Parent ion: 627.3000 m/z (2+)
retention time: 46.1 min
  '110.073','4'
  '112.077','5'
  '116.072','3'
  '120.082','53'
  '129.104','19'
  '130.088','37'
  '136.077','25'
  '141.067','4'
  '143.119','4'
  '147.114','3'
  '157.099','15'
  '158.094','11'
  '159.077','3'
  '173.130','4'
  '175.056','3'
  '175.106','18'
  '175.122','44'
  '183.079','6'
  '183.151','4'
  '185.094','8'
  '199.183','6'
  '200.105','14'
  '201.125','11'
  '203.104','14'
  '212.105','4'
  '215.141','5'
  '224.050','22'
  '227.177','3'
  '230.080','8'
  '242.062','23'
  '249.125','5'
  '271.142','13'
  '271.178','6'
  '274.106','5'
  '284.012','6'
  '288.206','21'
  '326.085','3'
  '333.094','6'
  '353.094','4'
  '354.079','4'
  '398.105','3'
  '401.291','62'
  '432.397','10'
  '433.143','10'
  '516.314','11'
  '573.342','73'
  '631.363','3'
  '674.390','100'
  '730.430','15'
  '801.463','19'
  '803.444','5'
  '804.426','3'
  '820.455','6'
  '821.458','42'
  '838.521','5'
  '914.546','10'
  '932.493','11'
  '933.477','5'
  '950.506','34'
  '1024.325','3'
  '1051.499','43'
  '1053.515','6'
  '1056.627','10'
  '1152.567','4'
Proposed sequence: [Acetyl]-TC[Carbamidomethyl]EFTGDILR
Reliability: 0.99
Modifications: acetylation on the N-terminus and carbamidomethylation on C2 | Matched intensity: 53% | Backbone bonds with an ion: 7 of 9 | Protein: V-type proton ATPase subunit B, kidney isoform (ATP6V1B1, P15313) | Position in protein: 105-114 | Neutral mass: 1252.585 Da | Order not fixed by the main ion series: T1-C2, G6-D7
Assigned peaks: {"116.072": "a1", "120.082": "imm F", "141.067": "internal TG-H2O", "158.094": "y1-NH3", "159.077": "internal TG", "175.122": "y1", "199.183": "internal IL-CO", "227.177": "internal IL", "249.125": "internal FT", "271.178": "y2-NH3", "274.106": "internal TGD", "288.206": "y2", "401.291": "y3", "433.143": "b3", "573.342": "y5", "674.390": "y6", "803.444": "y7-H2O", "821.458": "y7", "932.493": "y8-H2O", "933.477": "y8-NH3", "950.506": "y8"}

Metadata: Organism: Homo sapiens. Peptides were fragmented with HCD.